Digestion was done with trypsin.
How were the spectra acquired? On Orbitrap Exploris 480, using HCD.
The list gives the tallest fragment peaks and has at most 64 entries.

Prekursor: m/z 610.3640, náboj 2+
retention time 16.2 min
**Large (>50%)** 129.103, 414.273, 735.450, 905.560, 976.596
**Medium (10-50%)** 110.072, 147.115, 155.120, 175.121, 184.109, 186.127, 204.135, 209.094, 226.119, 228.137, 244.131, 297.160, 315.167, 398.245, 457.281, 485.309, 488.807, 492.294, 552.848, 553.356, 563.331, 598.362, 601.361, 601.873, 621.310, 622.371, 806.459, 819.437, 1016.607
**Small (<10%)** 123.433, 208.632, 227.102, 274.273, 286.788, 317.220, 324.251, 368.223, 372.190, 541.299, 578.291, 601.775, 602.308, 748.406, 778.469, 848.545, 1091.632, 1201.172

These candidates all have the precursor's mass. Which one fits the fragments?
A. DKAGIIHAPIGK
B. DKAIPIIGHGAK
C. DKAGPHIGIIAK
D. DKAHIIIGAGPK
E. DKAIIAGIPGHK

It is A, DKAGIIHAPIGK. The counts of b and y ions that match are 19 for A, 7 for B, 9 for C, 7 for D and 7 for E.

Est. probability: 99%
Peak annotations: y1-H2O = 129.103 | y4 = 414.273 | y10 = 976.596 | y9 = 905.560 | y7 = 735.450 | y2 = 204.135 | y6 = 622.371 | y5 = 485.309 | b8 = 806.459 | b2 = 244.131 | b2-H2O = 226.119 | y11²⁺ = 552.848 | b3 = 315.167 | parent-H2O²⁺ = 601.361 | b10 = 1016.607 | b3-H2O = 297.160 | y1 = 147.115 | y10²⁺ = 488.807 | b6 = 598.362 | Imm-H = 110.072 | y2-H2O = 186.127 | y8 = 848.545 | b2-NH3 = 227.102 | b4 = 372.190 | y7²⁺ = 368.223 | y3 = 317.220